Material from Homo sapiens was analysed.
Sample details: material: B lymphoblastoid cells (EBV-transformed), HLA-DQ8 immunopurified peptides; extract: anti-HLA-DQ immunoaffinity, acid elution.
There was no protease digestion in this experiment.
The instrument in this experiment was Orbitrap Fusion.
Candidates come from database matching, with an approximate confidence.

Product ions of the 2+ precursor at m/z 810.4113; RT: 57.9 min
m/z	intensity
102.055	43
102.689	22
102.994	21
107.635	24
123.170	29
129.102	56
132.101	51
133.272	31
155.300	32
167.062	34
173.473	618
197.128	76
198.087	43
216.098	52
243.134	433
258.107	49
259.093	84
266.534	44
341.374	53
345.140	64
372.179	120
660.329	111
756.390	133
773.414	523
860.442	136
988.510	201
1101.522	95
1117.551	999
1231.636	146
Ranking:
1) KSQSTQISQELEEL [90%]
PTMs: none | Theoretical neutral mass: 1618.8050 Da | Matched intensity: 70% | Bond coverage: 6 of 13 | From protein: Low affinity immunoglobulin epsilon Fc receptor (FCER2, P06734) | Organism: Homo sapiens | Observed mass: 1618.808 Da | Order not fixed by the main ion series: K1-Q6, L11-E13
Assigned peaks: immonium E (102.055) | y1 (132.101) | internal-SQ-H2O (198.087) | internal-SQ (216.098) | y2-H2O (243.134) | internal-QE (258.107) | internal-EE (259.093) | internal-SQE (345.140) | y3-H2O (372.179) | b6 (660.329) | b7-NH3 (756.390) | b7 (773.414) | b8 (860.442) | b9 (988.510) | b10 (1117.551)